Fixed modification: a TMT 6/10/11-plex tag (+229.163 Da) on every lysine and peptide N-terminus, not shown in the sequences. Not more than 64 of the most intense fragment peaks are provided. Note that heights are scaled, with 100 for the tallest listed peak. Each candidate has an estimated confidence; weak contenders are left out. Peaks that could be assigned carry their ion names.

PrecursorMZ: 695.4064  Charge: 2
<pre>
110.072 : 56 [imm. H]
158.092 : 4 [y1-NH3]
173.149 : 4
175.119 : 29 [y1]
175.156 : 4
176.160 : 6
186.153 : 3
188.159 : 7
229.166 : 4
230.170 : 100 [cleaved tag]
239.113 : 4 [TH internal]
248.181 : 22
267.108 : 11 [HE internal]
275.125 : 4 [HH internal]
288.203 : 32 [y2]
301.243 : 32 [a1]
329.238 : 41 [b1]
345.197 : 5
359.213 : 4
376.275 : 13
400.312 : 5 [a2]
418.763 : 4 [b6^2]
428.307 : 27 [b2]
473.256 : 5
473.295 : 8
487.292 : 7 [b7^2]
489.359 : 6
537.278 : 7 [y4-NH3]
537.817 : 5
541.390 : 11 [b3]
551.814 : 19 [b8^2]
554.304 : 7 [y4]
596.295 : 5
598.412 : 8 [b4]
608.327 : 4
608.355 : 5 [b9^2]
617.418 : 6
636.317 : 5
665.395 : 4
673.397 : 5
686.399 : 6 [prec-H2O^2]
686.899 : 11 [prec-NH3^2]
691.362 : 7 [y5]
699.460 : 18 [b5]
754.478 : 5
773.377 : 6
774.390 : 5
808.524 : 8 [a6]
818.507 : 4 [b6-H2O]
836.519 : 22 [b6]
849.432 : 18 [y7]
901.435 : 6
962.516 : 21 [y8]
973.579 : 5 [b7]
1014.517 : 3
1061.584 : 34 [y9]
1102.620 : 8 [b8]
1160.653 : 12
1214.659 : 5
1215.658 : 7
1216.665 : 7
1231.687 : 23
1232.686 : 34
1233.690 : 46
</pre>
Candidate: VVLGTHHELR, probability 0.99
Modified residues: only the fixed ones
Elemental formula: C59[13C]4H105N18[15N]O16
Precursor error: -7.8 ppm
Share of listed intensity explained: 67%
Source protein: Plasminogen (PLG, P80010)
Residues: 163-172

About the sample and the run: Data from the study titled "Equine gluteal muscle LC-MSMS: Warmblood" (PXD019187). Organism of origin: Equus caballus. Sample details: strain: Warmblood; material: gluteus medius muscle; mixed groups: myofibrillar myopathy and control horses in one TMT10 set; extract: RIPA buffer protein extract, tryptic peptides. Proteolysis: trypsin. The mass spectrometer used for acquisition was Q Exactive HF.